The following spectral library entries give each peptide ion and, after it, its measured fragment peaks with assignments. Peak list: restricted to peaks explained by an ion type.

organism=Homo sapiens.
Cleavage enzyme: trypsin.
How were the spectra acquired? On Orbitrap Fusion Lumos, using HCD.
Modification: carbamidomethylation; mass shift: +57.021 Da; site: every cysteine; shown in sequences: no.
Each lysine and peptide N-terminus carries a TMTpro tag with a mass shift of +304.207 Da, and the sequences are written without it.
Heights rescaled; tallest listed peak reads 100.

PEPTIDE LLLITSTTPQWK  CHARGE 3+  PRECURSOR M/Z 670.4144
644.4664 (100) [b3] 451.3196 (74) [y1] 637.3988 (65) [y2] 862.5103 (56) [y4] 757.5502 (51) [b4]
531.3824 (43) [b2] 226.1179 (33) [PQ internal] 418.2982 (22) [b1] 431.7586 (19) [y4²⁺] 858.5984 (15) [b5]
305.2137 (14) [intact tag] 748.4323 (10) [y3-NH3] 1028.6659 (10) [b7-H2O] 927.6187 (9) [b6-H2O] 765.4578 (9) [y3]
198.1231 (9) [PQ-CO internal] 423.2453 (8) [y4-NH3²⁺] 159.0913 (7) [W immonium] 945.6295 (6) [b6] 840.5872 (5) [b5-H2O]
Match probability: 99%

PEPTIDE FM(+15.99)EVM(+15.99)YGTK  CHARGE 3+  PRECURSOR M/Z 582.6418
728.3608 (100) [b3] 609.3890 (60) [y3] 452.2828 (46) [b1] 451.3201 (40) [y1] 772.4521 (38) [y4]
827.4293 (35) [b4] 599.3183 (29) [b2] 136.0755 (28) [Y immonium] 552.3677 (25) [y2] 664.3625 (21) [b3-CH4SO]
591.3785 (18) [y3-H2O] 974.4641 (13) [b5] 754.4418 (12) [y4-H2O] 910.4666 (12) [b5-CH4SO] 700.3652 (11) [a3]
855.4893 (11) [y5-CH4SO] 305.2139 (11) [intact tag] 763.4312 (10) [b4-CH4SO] 919.4888 (8) [y5] 424.2880 (7) [a1]
296.1926 (7) [y3-H2O²⁺] 799.4343 (7) [a4] 535.3196 (6) [b2-CH4SO]
Match probability: 99%